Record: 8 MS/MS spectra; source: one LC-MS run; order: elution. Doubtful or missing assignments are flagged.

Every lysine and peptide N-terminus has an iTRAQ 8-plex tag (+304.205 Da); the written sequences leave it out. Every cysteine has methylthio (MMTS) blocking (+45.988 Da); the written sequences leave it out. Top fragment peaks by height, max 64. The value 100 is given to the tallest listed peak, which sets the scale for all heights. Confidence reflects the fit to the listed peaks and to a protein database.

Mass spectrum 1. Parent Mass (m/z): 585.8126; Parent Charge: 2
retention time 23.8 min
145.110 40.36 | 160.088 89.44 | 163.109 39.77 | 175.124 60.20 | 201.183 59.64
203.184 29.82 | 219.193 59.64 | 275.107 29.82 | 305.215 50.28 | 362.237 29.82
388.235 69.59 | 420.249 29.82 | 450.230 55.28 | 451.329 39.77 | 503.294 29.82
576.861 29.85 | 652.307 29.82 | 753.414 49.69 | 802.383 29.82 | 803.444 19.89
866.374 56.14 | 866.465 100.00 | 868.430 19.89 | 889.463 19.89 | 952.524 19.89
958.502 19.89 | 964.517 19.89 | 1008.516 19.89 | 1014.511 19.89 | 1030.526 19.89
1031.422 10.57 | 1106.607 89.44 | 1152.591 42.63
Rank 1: none found

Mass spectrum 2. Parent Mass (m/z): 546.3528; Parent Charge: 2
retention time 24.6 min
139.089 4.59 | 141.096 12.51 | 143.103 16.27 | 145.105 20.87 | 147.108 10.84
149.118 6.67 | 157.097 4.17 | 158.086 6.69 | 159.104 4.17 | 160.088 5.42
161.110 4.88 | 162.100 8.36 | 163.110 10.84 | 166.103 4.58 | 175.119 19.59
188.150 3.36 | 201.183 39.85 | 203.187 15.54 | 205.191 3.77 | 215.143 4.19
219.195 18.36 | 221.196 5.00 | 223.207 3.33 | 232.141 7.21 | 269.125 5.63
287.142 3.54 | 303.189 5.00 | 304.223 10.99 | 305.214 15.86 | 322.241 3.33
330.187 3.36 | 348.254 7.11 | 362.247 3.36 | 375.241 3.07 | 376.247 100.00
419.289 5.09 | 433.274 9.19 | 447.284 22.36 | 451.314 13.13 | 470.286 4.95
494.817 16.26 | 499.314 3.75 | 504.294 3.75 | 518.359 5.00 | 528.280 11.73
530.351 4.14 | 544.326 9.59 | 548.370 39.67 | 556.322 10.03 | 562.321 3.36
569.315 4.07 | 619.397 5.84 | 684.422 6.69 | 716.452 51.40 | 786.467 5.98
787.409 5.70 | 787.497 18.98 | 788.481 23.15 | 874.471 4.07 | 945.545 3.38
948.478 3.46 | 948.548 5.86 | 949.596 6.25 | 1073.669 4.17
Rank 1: not identified

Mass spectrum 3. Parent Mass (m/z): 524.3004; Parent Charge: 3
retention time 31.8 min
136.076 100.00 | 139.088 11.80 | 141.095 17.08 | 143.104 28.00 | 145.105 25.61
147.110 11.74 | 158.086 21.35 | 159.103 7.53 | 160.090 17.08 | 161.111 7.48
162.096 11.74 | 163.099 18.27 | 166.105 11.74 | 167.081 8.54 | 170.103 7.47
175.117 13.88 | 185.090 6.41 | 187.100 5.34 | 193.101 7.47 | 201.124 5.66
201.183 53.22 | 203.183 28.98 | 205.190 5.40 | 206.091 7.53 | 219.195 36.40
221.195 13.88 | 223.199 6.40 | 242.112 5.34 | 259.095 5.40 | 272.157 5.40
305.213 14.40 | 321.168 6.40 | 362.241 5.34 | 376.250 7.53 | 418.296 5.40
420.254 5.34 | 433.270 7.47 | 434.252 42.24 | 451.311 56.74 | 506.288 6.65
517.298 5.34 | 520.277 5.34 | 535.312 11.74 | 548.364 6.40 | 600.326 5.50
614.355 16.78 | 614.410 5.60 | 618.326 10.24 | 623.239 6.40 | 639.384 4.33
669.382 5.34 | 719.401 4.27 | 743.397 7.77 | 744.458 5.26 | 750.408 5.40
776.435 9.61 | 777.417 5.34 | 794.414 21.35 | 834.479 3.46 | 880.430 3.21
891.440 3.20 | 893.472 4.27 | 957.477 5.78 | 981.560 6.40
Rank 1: none found

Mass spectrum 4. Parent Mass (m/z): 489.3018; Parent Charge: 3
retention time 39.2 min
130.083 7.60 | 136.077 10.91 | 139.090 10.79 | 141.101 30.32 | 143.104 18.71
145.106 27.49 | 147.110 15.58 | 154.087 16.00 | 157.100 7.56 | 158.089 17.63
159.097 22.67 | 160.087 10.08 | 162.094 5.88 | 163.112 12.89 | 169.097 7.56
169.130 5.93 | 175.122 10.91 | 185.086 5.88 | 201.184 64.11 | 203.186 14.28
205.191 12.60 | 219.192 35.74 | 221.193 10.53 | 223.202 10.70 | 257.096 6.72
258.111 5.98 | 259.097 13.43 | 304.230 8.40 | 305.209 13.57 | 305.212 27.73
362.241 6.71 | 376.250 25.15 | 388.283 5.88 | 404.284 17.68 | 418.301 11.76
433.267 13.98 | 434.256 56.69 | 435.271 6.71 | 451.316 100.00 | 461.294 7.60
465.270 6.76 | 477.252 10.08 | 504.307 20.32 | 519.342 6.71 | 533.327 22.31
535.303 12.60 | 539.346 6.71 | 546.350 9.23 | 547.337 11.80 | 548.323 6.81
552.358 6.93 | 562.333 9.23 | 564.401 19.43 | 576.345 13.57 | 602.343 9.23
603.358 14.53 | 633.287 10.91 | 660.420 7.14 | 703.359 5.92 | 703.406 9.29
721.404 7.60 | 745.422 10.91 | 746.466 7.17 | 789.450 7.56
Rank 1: no peptide assigned

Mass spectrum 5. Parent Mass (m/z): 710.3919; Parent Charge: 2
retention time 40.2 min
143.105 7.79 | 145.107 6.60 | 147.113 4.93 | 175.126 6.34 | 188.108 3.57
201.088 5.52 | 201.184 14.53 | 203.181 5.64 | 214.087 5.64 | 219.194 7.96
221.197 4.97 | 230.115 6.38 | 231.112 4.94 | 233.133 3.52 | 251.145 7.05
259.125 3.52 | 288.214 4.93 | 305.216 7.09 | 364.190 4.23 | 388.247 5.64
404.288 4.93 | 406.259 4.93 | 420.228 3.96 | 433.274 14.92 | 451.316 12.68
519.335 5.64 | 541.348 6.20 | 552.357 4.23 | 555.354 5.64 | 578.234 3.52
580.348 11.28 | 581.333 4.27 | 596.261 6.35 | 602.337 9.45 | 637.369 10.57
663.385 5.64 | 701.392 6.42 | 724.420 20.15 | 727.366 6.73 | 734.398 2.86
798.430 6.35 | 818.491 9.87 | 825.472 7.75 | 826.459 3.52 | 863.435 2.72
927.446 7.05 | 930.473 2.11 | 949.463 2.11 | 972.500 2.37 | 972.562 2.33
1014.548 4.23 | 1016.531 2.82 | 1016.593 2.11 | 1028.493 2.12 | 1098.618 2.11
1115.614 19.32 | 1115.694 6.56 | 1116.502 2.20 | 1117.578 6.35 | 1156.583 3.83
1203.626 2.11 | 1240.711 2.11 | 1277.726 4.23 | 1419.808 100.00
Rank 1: no confident match

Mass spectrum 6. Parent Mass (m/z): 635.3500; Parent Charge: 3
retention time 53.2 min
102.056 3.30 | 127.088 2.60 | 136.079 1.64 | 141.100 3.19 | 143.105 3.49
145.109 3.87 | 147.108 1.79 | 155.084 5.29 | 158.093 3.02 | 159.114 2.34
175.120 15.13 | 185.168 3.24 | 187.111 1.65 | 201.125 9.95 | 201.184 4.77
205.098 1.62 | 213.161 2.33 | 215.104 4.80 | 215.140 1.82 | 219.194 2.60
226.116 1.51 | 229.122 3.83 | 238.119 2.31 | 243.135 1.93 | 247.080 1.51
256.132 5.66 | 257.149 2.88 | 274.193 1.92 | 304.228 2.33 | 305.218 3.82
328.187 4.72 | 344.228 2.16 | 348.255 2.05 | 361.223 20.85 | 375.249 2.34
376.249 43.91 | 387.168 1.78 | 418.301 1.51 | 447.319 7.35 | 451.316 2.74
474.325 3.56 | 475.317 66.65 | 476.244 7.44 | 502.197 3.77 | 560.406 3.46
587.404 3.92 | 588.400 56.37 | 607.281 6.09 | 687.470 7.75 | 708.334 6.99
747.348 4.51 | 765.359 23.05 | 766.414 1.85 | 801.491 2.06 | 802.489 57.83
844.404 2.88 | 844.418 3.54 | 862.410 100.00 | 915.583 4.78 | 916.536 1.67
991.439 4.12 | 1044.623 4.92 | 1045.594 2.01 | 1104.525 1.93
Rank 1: not identified

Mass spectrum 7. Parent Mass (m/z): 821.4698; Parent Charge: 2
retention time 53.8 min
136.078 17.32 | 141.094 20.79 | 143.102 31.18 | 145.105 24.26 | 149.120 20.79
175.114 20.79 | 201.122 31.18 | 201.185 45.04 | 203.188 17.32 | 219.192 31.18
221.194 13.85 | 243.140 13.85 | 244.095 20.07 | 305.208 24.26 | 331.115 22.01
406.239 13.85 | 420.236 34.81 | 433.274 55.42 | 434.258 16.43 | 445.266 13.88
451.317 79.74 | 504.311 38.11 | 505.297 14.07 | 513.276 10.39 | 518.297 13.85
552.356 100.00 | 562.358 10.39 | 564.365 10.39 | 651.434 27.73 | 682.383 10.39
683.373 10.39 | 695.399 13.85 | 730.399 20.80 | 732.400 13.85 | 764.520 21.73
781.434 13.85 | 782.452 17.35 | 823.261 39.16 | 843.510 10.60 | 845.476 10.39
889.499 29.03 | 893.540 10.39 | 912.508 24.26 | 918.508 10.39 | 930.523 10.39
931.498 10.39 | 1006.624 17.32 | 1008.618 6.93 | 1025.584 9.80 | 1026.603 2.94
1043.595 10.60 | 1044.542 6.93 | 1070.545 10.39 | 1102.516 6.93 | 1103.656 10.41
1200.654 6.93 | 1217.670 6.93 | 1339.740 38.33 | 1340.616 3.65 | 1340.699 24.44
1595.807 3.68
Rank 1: no reliable match

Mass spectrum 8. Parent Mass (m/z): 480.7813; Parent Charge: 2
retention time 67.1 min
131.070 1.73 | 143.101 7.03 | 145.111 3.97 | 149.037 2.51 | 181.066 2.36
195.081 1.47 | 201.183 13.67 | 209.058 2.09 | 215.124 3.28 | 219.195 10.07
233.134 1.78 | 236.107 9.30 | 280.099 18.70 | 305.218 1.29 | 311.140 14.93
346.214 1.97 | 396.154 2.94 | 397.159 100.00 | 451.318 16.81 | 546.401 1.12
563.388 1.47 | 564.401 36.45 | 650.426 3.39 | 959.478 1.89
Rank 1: not identified

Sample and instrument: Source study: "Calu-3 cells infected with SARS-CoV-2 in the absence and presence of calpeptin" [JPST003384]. Sample origin: Homo sapiens. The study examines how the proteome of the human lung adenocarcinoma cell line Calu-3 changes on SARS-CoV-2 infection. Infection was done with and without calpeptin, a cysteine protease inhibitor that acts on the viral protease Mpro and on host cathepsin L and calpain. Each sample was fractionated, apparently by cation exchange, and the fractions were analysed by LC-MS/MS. Sample details: strain: Calu-3; material: cells. Cleaved with trypsin. Measurements were performed with TripleTOF 5600 as the instrument.